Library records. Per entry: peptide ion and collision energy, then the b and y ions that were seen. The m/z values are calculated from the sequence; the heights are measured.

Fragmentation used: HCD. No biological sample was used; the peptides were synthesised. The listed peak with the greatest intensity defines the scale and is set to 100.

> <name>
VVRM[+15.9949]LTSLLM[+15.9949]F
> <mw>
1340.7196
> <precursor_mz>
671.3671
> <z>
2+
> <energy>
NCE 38
m/z;rel. int.;label
166.09;14;y1
199.14;4;b2
308.19;2;b5++
313.12;94;y2
355.25;14;b3
358.71;5;b6++
402.23;11;b7++
426.21;10;y3
458.77;5;b8++
502.28;7;b4
515.31;2;b9++
615.36;10;b5
716.41;15;b6
803.44;56;b7
916.53;100;b8
1029.61;44;b9
1176.65;1;b10

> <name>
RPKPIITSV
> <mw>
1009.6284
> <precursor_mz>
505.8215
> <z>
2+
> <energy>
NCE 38
m/z;rel. int.;label
118.09;35;y1
205.12;100;y2
240.16;8;b4++
254.16;53;b2
296.70;16;b5++
306.17;16;y3
353.24;3;b6++
382.26;32;b3
403.77;4;b7++
447.28;10;b8++
479.31;7;b4
592.39;83;b5
705.48;61;b6
806.52;19;b7
893.56;10;b8

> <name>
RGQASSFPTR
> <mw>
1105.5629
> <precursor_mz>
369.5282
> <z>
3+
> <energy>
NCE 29
m/z;rel. int.;label
171.60;5;b3++
175.12;38;y1
187.11;20;y3++
207.12;9;b4++
214.13;3;b2
276.17;12;y2
342.19;31;b3
373.22;100;y3
413.23;25;b4
500.26;7;b5
520.29;16;y4
587.29;29;b6
607.32;21;y5

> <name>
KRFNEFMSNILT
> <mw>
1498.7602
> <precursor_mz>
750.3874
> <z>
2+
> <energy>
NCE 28
m/z;rel. int.;label
120.07;14;y1
233.15;22;y2
285.20;2;b2
477.24;7;b7++
520.75;7;b8++
546.31;3;b4
577.77;85;b9++
634.32;100;b10++
675.36;11;b5
822.43;9;b6
953.47;12;b7
954.46;3;y8
1040.50;7;b8
1154.54;22;b9
1267.63;19;b10

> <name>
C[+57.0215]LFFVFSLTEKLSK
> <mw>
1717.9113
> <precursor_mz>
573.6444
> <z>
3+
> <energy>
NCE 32
m/z;rel. int.;label
147.11;20;y1
234.14;25;y2
274.12;84;b2
347.23;19;y3
353.21;13;y6++
409.75;7;y7++
421.19;56;b3
453.27;18;y8++
475.32;23;y4
526.80;41;y9++
568.26;23;b4
576.34;35;y10++
604.37;31;y5
649.87;25;y11++
667.33;21;b5
705.41;92;y6
723.41;47;y12++
818.50;38;y7
905.53;96;y8
1052.60;100;y9
1151.67;44;y10

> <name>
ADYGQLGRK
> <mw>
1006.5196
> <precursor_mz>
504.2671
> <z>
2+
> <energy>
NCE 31
m/z;rel. int.;label
147.11;3;y1
187.07;15;b2
301.19;3;y5++
303.21;2;y2
329.70;19;y6++
350.13;4;b3
360.24;29;y3
407.16;4;b4
411.24;100;y7++
468.75;24;y8++
473.32;37;y4
535.21;4;b5
601.38;21;y5
648.30;1;b6
658.40;84;y6
821.46;33;y7
861.42;3;b8
936.49;6;y8

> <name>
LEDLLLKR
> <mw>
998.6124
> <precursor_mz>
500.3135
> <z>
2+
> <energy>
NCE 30
m/z;rel. int.;label
175.12;19;y1
243.13;31;b2
265.19;2;y4++
303.21;9;y2
321.74;6;y5++
358.16;33;b3
379.25;19;y6++
416.30;27;y3
443.77;22;y7++
471.24;8;b4
529.38;36;y4
584.33;3;b5
642.47;33;y5
757.49;100;y6
886.54;36;y7

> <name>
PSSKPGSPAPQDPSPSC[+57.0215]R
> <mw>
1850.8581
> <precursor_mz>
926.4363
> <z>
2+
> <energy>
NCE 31
m/z;rel. int.;label
175.12;5;y1
272.12;9;b3
400.22;18;b4
641.33;8;b7
703.32;100;y6
726.83;14;y14++
790.88;5;y15++
809.42;5;b9
834.39;6;y16++
877.91;9;y17++
1043.46;16;y9
1149.55;38;b12
1211.55;28;y11
1355.60;9;y13
1452.65;71;y14

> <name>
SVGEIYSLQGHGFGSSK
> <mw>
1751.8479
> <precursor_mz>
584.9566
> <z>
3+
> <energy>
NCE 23
m/z;rel. int.;label
147.11;3;y1
187.11;32;b2
244.13;3;b3
373.17;7;b4
378.20;2;y4
486.26;2;b5
509.26;3;y10++
552.78;9;y11++
582.29;8;y6
586.29;14;b11++
634.31;32;y12++
649.32;2;b6
690.85;22;y13++
719.35;3;y7
755.37;5;y14++
776.37;4;y8
783.88;100;y15++
904.43;2;y9
1104.54;2;y11

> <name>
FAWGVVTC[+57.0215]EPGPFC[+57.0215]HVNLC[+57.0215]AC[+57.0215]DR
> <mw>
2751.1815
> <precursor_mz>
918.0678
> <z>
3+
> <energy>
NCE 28
m/z;rel. int.;label
175.12;9;y1
219.11;7;b2
405.19;6;b3
450.18;4;y3
462.21;26;b4
521.21;3;y4
561.28;20;b5
660.35;5;b6
681.24;5;y5
774.83;8;y12++
794.33;4;y6
803.34;5;y13++
851.87;100;y14++
908.37;17;y7
916.39;10;y15++
996.40;22;y16++
1007.44;7;y8
1046.93;59;y17++
1096.46;59;y18++
1144.50;5;y9
1145.99;11;y19++
1174.51;26;y20++
1267.55;5;y21++
1304.53;3;y10
1702.72;5;y14

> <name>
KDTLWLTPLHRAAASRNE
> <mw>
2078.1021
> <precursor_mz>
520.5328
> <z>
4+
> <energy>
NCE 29
m/z;rel. int.;label
148.06;2;y1
244.13;2;b2
262.10;1;y2
322.67;3;b5++
337.84;1;y9+++
345.18;1;b3
375.54;1;y10+++
379.22;1;b6++
407.89;25;y11+++
429.74;5;b7++
437.73;1;y8++
441.57;8;y12+++
458.26;4;b4
478.27;1;b8++
478.27;1;b12+++
479.26;1;y13+++
501.95;1;b13+++
506.26;10;y9++
541.29;1;y14+++
562.80;7;y10++
576.27;1;y5
578.98;1;y15+++
611.33;100;y11++
644.34;15;b5
647.31;1;y6
651.01;1;y17+++
661.85;22;y12++
718.39;6;y13++
757.42;9;b6
811.43;1;y14++
858.47;2;b7

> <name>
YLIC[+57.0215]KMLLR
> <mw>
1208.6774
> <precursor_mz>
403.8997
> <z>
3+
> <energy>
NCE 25
m/z;rel. int.;label
175.12;6;y1
201.15;1;y3++
266.67;1;y4++
277.15;14;b2
288.20;7;y2
330.71;4;y5++
339.69;1;b5++
390.24;1;b3
401.29;16;y3
405.21;1;b6++
410.73;58;y6++
467.27;100;y7++
523.81;58;y8++
532.33;25;y4
550.27;1;b4
660.42;28;y5
678.36;1;b5
809.40;1;b6
820.45;20;y6
933.54;1;y7